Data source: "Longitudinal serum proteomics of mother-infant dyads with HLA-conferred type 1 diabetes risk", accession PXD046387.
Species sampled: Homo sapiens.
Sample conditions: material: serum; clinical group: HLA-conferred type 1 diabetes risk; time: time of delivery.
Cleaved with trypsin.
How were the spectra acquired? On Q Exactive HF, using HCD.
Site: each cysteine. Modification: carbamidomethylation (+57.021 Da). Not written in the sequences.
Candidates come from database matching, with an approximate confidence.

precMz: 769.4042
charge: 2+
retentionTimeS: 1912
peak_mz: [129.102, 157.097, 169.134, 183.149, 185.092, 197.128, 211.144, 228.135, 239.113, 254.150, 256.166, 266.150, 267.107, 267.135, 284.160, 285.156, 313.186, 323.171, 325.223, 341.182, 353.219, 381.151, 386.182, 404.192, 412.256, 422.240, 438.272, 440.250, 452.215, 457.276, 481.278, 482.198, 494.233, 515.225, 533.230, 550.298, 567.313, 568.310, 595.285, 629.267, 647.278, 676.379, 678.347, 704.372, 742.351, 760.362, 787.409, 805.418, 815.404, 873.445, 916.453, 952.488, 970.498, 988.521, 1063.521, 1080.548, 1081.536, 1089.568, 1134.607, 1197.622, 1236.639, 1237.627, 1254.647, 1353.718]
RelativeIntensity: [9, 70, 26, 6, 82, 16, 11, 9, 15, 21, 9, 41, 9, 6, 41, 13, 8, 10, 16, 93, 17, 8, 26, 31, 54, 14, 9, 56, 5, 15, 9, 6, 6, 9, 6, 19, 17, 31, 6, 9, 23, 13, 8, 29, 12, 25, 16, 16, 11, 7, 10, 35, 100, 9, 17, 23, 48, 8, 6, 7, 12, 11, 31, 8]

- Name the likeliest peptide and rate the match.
  SPVGVQPILNEHTF (near certain)

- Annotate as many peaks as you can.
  [(267.135, "y2 +TF"), (404.192, "y3 +H"), (533.230, "y4 +E"), (647.278, "y5 +N"), (760.362, "y6 +L"), (873.445, "y7 +I"), (970.498, "y8 +P"), (1197.622, "y10 +VQ"), (1254.647, "y11 +G"), (1353.718, "y12 +V"), (185.092, "b2 +SP"), (284.160, "b3 +V"), (341.182, "b4 +G"), (440.250, "b5 +V"), (568.310, "b6 +Q"), (1134.607, "b11"), (386.182, "y3-H2O"), (515.225, "y4-H2O"), (629.267, "y5-H2O"), (742.351, "y6-H2O"), (952.488, "y8-H2O"), (1080.548, "y9-H2O"), (1081.536, "y9-NH3"), (1236.639, "y11-H2O"), (1237.627, "y11-NH3"), (266.150, "b3-H2O"), (323.171, "b4-H2O"), (422.240, "b5-H2O"), (550.298, "b6-H2O"), (678.347, "b13-NH3++"), (157.097, "a2"), (256.166, "a3"), (313.186, "a4"), (412.256, "a5"), (169.134, "int. PV-CO"), (183.149, "int. PI-CO"), (197.128, "int. PV"), (211.144, "int. PI"), (228.135, "int. VQ"), (239.113, "int. HT"), (254.150, "int. PVG"), (267.107, "int. EH"), (285.156, "int. GVQ"), (353.219, "int. PVGV"), (381.151, "int. NEH"), (438.272, "int. VQPI"), (481.278, "int. PVGVQ"), (482.198, "int. NEHT"), (494.233, "int. LNEH"), (567.313, "int. PILNE"), (704.372, "int. PILNEH")]